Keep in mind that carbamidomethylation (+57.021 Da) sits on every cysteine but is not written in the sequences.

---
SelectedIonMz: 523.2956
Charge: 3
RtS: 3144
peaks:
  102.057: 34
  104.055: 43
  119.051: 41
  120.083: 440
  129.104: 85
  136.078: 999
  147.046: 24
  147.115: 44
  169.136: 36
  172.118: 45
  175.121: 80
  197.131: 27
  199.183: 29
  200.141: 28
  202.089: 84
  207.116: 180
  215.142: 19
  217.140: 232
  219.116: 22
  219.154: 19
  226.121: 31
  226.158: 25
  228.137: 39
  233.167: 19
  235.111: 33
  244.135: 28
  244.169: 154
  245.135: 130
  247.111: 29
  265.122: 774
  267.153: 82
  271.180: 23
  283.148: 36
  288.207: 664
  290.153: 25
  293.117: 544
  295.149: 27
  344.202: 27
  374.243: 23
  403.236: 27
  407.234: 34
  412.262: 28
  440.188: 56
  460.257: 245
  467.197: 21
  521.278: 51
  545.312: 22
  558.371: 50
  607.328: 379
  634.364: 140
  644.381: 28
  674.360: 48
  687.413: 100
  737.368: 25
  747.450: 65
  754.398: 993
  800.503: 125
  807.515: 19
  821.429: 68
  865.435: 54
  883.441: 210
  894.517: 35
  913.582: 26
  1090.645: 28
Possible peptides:
  SFDKPVFILNYPK: almost certain, 99%
Theoretical neutral mass: 1566.8446 Da | Explained intensity: 30% | Bonds covered: 9 of 12 | Measured neutral mass: 1566.865 Da
Assigned peaks: y1 (147.115); y2 (244.169); y3 (407.234); y4 (521.278); y5 (634.364); y6 (747.450); y7 (894.517); y9 (1090.645); b2 (235.111); b6 (674.360); b7 (821.429); y1-H2O (129.104); y2-H2O (226.158); a2 (207.116); PVF internal (344.202); imm. F (120.083); imm. Y (136.078)

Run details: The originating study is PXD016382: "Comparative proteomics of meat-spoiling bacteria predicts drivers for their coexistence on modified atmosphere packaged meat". The sample: material: bacterial cells; medium: meat simulation medium; time: exponential growth phase. Digestion enzyme: trypsin. Mass spectrometer: Q Exactive HF-X. Fragmentation method: HCD.